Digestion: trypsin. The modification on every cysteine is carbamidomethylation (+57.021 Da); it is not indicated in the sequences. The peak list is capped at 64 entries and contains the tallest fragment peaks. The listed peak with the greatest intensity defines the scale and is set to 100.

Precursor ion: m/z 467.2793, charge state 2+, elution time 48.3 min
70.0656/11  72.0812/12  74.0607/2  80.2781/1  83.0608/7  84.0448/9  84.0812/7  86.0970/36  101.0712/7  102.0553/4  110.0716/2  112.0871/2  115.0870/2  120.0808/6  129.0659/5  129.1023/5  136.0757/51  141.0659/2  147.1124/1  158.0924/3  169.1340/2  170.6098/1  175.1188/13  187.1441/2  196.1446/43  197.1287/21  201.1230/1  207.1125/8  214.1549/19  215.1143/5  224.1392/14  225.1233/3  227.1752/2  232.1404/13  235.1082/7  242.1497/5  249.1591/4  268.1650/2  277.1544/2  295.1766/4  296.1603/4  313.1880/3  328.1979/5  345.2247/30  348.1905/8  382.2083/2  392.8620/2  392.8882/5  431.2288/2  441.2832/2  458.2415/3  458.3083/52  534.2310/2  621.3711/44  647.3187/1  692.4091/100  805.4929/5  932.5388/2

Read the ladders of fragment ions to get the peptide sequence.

Precursor m/z 467.2793, charge 2+, neutral mass 932.544 Da.

y series, reading in from the C-terminus, initial value water plus a proton (19.018):
y1 175.1188: +156.1010 = R
y2 232.1404: +57.0216 = G
y3 345.2247: +113.0843 = L/I
y4 458.3083: +113.0836 = L/I
y5 621.3711: +163.0628 = Y
y6 692.4091: +71.0380 = A
y7 805.4929: +113.0838 = L/I
From the end of the y ladder to the whole peptide (MH+): 128.06 = Q

From a start of one proton (1.007), the b ions read from the N-terminal end:
b2 242.1497: +241.1424 = perhaps L/I + Q (order unknown)
b3 313.1880: +71.0383 = A

Result: QLAYLLGR, 932.544 Da (calculated). Caveat: nothing in these steps tells L from I.

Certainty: 0.99
Annotation: 84.04: imm(Q-NH3) | 86.10: imm(L/I) | 101.07: a1 | 112.09: imm(R-NH3) | 136.08: imm(Y) | 158.09: y1-NH3 | 175.12: y1 | 207.11: int. AY-CO | 214.15: a2 | 215.11: y2-NH3 | 224.14: b2-H2O | 225.12: b2-NH3 | 227.18: int. LL | 232.14: y2 | 235.11: int. AY | 242.15: b2 | 249.16: int. YL-CO | 277.15: int. YL | 295.18: b3-H2O | 296.16: b3-NH3 | 313.19: b3 | 328.20: y3-NH3 | 345.22: y3 | 348.19: int. LAY | 441.28: y4-NH3 | 458.24: b4-H2O | 458.31: y4 | 621.37: y5 | 692.41: y6 | 805.49: y7